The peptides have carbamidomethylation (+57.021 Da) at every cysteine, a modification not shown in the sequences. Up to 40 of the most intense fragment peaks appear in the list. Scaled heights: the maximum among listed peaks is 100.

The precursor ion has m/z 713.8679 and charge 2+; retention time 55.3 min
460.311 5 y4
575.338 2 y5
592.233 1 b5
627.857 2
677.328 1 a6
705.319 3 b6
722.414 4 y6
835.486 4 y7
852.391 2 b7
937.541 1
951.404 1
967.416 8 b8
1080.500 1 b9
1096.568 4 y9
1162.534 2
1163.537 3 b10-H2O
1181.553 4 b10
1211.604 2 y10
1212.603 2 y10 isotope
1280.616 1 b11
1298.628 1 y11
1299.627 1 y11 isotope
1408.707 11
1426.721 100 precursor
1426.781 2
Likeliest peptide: KSDCTLFDLTVK (firm)
Elemental formula: C62H103N15O21S | Share of listed intensity explained: 89% | Bonds covered: 10 of 11 | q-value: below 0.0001 | Order not fixed by the main ion series: C4-T5

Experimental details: Proteins were proteolysed with trypsin. The instrument was timsTOF Pro.